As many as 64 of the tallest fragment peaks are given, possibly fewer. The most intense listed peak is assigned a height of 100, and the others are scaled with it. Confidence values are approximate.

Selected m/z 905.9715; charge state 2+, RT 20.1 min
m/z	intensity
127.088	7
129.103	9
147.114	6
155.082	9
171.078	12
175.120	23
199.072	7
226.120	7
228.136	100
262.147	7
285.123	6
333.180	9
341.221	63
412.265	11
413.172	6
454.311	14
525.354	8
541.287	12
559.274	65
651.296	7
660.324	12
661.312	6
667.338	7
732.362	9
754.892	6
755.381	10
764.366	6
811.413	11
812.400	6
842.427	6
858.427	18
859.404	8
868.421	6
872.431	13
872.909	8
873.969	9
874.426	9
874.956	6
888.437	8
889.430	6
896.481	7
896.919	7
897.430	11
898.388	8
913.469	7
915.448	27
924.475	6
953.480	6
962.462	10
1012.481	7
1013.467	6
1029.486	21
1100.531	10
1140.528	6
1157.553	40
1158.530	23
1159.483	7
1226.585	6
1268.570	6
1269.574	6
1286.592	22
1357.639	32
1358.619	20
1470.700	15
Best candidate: AK(fo)IIAEGANGPTTPEADK
Chance of being right: 85%
Lower-ranked matches: none found
Modifications: formylation on K2; Chemical formula: C77H127N21O29; Precursor mass error: +9.7 ppm; Explained intensity: 58%; Cleavages seen: 13 of 17; Neutral mass: 1809.928 Da
Labelled peaks:
m/z 127.088: int. GP-CO
m/z 129.103: y1-H2O
m/z 147.114: y1
m/z 155.082: int. GP
m/z 228.136: b2
m/z 333.180: y3
m/z 341.221: b3
m/z 413.172: int. PEAD
m/z 454.311: b4
m/z 559.274: y5
m/z 660.324: y6
m/z 858.427: y8
m/z 896.481: b9
m/z 897.430: y9-H2O
m/z 915.448: y9
m/z 1029.486: y10
m/z 1100.531: y11
m/z 1140.528: y12-NH3
m/z 1157.553: y12
m/z 1268.570: y13-H2O
m/z 1269.574: y13-NH3
m/z 1286.592: y13
m/z 1357.639: y14

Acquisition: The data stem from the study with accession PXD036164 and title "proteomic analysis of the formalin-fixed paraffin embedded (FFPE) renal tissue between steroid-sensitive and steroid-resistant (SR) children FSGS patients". The origin of the sample is Homo sapiens. Conditions of this sample: material: kidney biopsy, formalin-fixed paraffin-embedded; clinical group: focal segmental glomerulosclerosis (children). Protease for the digest: trypsin. How were the spectra acquired? On Q Exactive HF, using HCD.